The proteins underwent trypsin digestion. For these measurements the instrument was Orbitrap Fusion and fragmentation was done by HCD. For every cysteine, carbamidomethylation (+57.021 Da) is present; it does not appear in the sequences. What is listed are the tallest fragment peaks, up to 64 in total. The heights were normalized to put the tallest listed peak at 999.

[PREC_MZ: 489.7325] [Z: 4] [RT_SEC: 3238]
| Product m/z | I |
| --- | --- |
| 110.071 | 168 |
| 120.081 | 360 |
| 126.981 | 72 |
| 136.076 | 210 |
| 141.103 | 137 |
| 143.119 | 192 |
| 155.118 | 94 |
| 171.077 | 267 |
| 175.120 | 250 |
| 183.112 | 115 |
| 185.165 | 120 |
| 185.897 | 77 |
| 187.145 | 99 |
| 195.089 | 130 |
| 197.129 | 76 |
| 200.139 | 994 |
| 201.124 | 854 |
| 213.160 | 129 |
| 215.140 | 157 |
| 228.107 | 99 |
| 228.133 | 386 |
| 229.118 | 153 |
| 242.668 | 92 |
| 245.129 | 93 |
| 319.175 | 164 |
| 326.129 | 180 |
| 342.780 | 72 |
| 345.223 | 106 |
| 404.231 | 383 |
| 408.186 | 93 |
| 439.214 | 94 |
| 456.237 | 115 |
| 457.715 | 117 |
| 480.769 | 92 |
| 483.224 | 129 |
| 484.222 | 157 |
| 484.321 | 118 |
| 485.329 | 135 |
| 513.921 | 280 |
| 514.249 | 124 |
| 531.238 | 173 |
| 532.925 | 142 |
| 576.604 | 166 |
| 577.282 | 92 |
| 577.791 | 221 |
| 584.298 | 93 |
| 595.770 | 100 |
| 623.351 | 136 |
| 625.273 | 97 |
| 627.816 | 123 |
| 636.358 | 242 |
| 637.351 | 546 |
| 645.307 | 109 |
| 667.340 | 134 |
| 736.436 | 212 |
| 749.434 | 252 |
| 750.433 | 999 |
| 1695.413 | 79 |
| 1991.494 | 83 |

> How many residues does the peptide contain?
A total of 17 residues.

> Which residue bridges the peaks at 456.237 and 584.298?
Gap: 128.061 | Match: glutamine (Q) | Residue mass: 128.059

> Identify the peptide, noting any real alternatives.
DLMGHIVEFSQDQHGSR
Confidence: almost certain

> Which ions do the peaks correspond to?
imm H 110.07; imm F 120.08; y1+ 175.12; a2+ 201.12; b2+ 229.12; y2-NH3+ 245.13; y3+ 319.18; int. MGH 326.13; b8-H2O++ 439.21; y4+ 456.24; y8++ 457.72; y13+++ 513.92; y9++ 531.24; y14+++ 532.93; y15+++ 576.60; y5+ 584.30; y10++ 595.77; y11++ 645.31; b6+ 667.34

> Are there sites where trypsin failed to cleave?
The peptide contains none.

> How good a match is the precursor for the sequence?
Theoretical m/z = 489.7312, thus error = +2.7 ppm.

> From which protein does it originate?
Pumilio RNA-binding family member 2 (Pum2, A0A0G2K8F9), residues 727 to 743.

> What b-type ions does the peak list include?
b2 and b6.